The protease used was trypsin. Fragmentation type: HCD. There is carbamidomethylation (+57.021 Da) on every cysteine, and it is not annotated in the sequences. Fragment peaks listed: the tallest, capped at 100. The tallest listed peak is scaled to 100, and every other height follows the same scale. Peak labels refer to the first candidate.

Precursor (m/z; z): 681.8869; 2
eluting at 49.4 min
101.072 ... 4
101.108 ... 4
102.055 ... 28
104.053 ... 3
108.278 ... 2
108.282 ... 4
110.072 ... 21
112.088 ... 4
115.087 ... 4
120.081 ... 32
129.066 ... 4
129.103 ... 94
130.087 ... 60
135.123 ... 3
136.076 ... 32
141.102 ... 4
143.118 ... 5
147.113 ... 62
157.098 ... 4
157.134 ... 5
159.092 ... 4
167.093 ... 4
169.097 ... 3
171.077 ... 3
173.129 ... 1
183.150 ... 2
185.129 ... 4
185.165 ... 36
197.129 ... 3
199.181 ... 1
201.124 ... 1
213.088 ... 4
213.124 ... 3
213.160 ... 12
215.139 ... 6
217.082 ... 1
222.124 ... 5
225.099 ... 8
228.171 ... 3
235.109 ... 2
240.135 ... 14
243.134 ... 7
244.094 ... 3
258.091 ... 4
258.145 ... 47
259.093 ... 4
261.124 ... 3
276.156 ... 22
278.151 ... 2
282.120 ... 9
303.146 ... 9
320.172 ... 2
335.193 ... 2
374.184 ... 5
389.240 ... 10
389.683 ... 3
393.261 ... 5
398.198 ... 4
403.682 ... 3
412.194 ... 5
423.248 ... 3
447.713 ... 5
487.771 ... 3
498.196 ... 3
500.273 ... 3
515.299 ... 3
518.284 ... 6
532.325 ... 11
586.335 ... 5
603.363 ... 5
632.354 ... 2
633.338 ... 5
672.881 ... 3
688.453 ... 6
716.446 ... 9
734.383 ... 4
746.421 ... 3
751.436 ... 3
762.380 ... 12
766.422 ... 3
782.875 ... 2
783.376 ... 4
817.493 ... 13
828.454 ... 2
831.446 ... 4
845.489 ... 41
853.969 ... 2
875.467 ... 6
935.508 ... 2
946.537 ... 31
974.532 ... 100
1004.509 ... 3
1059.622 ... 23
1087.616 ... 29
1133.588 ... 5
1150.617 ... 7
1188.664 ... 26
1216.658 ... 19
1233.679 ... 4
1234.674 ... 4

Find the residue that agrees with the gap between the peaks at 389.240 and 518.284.
Measured gap 129.044 versus residue mass 129.043: a match to glutamate (E).

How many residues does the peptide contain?
Peptide length = 11 residues.

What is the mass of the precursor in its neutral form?
Result 1361.759 Da; calc: (m/z − 1.00728) × 2.

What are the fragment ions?
- 147.113: y1 +K
- 276.156: y2 +E
- 389.240: y3 +L
- 518.284: y4 +E
- 831.446: y7 +ALE
- 1150.617: y9 +YR
- 632.354: y10^2 +I
- 213.160: b2 +VI
- 532.325: b4 +YR
- 603.363: b5 +A
- 716.446: b6 +L
- 845.489: b7 +E
- 423.248: b7^2
- 974.532: b8 +E
- 487.771: b8^2
- 1087.616: b9 +L
- 1216.658: b10 +E
- 129.103: y1-18
- 130.087: y1-17
- 258.145: y2-18
- 500.273: y4-18
- 1133.588: y9-17
- 515.299: b4-17
- 586.335: b5-17
- 185.165: a2
- 688.453: a6
- 817.493: a7
- 946.537: a8
- 1059.622: a9
- 1188.664: a10
- 672.881: parent-18^2
- 157.134: int(AL-28)
- 185.129: int(AL)
- 215.139: int(LE-28)
- 243.134: int(LE)
- 259.093: int(EE)
- 320.172: int(YR)
- 101.108: imm(K)
- 102.055: imm(E)
- 112.088: imm(R-17)
- 136.076: imm(Y)

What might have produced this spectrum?
VIYRALEELEK
Reliability: 99%

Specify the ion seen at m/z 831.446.
m/z 831.446 is assigned as y7, that is, the last 7 residues (ALEELEK), charge 1+.

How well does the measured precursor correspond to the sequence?
Taking 681.8850 as the calculated m/z, the error equals +2.8 ppm.